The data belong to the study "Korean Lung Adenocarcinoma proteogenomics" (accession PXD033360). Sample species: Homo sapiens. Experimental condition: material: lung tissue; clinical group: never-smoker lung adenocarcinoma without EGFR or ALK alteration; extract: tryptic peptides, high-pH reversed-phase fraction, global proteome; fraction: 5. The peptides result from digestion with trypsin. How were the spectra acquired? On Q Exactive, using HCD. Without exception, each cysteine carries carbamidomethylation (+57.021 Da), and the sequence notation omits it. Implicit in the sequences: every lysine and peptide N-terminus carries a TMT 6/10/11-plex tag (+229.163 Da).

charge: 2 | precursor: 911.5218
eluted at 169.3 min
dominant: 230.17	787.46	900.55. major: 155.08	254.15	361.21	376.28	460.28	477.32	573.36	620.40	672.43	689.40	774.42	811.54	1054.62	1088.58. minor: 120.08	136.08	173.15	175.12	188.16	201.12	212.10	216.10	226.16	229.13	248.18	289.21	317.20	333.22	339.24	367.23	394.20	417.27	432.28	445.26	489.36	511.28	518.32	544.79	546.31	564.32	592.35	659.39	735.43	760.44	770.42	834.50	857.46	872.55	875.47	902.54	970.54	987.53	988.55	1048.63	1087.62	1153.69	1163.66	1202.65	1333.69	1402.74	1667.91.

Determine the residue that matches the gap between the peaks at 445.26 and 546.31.
The step is 101.05; threonine (T) has residue mass 101.05 and matches it.

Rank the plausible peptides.
SQTIDTIVDMIK
Probability correct: 99%

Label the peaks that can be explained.
376.28,y1
489.36,y2
620.40,y3
735.43,y4
834.50,y5
1048.63,y7
1163.66,y8
689.40,y10^2
317.20,b1
445.26,b2
546.31,b3
659.39,b4
774.42,b5
875.47,b6
988.55,b7
1087.62,b8
1202.65,b9
1333.69,b10
857.46,b6-H2O
970.54,b7-H2O
289.21,a1
417.27,a2
518.32,a3
230.17,whole tag

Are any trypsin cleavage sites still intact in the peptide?
Count: 0.

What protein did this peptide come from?
Collagen alpha-1(VI) chain (COL6A1, P12109), residues 229 to 240.